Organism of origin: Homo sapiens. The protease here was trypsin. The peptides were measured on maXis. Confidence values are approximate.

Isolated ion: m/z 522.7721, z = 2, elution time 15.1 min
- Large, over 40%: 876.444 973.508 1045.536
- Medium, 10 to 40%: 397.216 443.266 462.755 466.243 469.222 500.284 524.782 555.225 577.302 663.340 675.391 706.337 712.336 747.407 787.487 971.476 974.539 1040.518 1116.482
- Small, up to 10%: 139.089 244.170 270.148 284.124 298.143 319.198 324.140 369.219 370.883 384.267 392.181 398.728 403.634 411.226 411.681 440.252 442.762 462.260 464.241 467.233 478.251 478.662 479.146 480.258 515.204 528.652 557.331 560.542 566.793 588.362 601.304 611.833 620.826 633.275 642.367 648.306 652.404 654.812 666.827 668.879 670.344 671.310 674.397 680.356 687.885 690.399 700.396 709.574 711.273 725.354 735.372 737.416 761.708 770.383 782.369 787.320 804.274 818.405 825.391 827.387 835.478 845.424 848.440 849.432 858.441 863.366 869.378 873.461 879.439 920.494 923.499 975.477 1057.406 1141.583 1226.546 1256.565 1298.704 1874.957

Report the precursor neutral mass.
Evaluating 2 × (m/z − 1.00728) gives 1043.530 Da.

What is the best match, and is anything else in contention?
APEGLTTMPK (prob. 99%)

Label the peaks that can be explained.
244.170 is y(2)+, 577.302 is y(5)+, 690.399 is y(6)+, 747.407 is y(7)+, 876.444 is y(8)+, 973.508 is y(9)+, 298.143 is b(3)+, 670.344 is b(7)+, 858.441 is y(8)-H2O+, 478.251 is y(9)-H2O++, 270.148 is a(3)+, 284.124 is PEG internal

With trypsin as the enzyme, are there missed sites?
There are none.

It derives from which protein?
Inter-alpha-trypsin inhibitor heavy chain H4 (ITIH4, Q14624), residues 264 to 273.

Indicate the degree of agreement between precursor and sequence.
The theoretical value, m/z 522.7733, yields a relative error of -2.4 ppm.